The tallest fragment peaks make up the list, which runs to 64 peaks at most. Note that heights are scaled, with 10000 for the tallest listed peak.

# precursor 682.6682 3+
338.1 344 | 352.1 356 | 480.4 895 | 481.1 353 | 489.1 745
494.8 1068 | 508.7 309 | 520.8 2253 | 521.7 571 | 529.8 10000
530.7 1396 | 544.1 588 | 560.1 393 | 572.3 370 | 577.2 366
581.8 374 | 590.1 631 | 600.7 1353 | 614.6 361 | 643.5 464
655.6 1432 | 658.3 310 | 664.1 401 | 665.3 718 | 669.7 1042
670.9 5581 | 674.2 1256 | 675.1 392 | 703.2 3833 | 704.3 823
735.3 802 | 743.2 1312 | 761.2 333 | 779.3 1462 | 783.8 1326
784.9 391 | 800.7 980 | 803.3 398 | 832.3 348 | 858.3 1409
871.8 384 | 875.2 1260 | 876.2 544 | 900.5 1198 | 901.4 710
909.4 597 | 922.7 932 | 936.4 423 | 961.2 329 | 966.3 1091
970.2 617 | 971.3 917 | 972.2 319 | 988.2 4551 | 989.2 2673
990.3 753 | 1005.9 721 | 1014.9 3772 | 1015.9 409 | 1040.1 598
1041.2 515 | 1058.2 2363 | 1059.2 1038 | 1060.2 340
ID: VEGPPPPSGGLPGTENADQAR
Probability: 99%
Close rivals: n/a
Modifications: none | Formula: C86H136N26O32 | Calculated monoisotopic mass: 2044.9814 Da | Explained intensity: 45% | Bond coverage: 12 of 20 | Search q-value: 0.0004
What each peak is: 489.1 = y4 | 494.8 = b11++ | 529.8 = y10++ | 560.1 = y5 | 614.6 = y12++ | 674.2 = y6 or b7 | 735.3 = y15++ | 743.2 = b8-H2O | 761.2 = b8 | 779.3 = b17++ | 783.8 = y16++ | 803.3 = y7 | 832.3 = y17++ | 875.2 = b10 | 876.2 = b10 13C | 909.4 = y19++ | 961.2 = y9 | 970.2 = b11-H2O | 988.2 = b11 | 989.2 = b11 13C | 1058.2 = y10 | 1059.2 = y10 13C

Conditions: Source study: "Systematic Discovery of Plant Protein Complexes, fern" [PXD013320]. The sample under study is from Ceratopteris richardii. Sample details: run type: fraction series; material: frond extract; extract: native extract, size exclusion chromatography. Protein digestion was performed with trypsin. Instrument | Orbitrap Fusion. MS2 resolution: low (0.5 m/z tolerance).